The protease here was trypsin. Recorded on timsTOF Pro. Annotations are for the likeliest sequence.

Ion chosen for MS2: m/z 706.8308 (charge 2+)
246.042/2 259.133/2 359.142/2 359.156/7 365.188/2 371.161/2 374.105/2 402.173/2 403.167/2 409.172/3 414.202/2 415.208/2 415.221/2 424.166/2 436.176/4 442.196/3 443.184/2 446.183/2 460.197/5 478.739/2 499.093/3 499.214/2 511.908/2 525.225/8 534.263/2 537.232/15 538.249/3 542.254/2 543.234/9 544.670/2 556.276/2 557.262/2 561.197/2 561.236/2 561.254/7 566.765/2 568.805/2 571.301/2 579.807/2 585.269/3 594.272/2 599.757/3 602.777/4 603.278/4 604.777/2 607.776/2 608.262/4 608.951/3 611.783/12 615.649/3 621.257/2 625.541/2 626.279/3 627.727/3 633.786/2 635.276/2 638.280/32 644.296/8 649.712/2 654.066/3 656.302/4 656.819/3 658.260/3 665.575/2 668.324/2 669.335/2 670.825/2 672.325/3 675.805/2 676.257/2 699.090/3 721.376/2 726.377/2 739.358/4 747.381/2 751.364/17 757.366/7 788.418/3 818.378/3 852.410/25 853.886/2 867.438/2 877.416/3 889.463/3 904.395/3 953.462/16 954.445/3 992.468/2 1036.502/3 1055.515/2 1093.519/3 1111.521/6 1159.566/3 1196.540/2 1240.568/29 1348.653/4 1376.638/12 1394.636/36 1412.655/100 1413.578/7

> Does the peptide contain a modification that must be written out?
Yes. To be listed: oxidation on M12.

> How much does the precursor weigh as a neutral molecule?
1411.647 Da, from (m/z − 1.00728) × 2.

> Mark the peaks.
359.156 = b(4)+, 409.172 = y(3)+, 442.196 = b(5)-H2O+, 460.197 = b(5)+, 537.232 = y(4)+, 543.234 = b(6)-H2O+, 556.276 = y(10)++, 561.254 = b(6)+, 611.783 = y(11)-H2O++, 621.257 = y(5)-NH3+, 638.280 = y(5)+, 644.296 = b(7)-H2O+, 656.302 = y(12)++, 751.364 = y(6)+, 757.366 = b(8)-H2O+, 852.410 = y(7)+, 889.463 = y(8)-CH4SO+, 953.462 = y(8)+, 1036.502 = y(9)-H2O+, 1093.519 = y(10)-H2O+, 1111.521 = y(10)+, 1240.568 = y(11)+, 1412.655 = parent+

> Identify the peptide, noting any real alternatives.
1) TAEGTTTITQDM[Oxidation]K - 99%